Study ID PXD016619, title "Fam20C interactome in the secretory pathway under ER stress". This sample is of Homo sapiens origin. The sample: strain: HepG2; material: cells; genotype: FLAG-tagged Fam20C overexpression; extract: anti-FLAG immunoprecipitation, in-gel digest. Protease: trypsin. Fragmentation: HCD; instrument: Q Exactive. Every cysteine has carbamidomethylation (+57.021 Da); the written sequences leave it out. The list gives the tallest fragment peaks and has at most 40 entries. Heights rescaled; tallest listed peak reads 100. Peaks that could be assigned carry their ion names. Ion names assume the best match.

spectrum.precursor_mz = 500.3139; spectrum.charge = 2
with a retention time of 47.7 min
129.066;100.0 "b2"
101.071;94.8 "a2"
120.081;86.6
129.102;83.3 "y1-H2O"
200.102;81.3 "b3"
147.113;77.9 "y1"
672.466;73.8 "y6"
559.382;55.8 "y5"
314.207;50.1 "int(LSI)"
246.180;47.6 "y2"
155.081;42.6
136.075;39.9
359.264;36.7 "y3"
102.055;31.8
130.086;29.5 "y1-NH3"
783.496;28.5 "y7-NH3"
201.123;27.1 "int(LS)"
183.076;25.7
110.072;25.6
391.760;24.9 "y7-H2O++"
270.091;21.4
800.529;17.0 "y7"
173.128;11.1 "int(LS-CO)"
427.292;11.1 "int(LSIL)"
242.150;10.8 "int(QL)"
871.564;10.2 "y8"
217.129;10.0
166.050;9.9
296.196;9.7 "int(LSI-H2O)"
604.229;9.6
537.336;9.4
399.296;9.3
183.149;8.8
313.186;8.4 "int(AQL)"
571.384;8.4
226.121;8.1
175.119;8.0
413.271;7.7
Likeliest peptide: GAAQLSILVK
Match confidence: almost certain
Elemental formula: C45H82N12O13; Precursor error: +0.8 ppm; Bond coverage: 7 of 9; Protein match: Gamma-tubulin complex component 4 (TUBGCP4, Q9UGJ1); Protein's organism: Homo sapiens; Precursor neutral mass: 998.613 Da; Residues the ladder does not order: G1-A2, S6-I7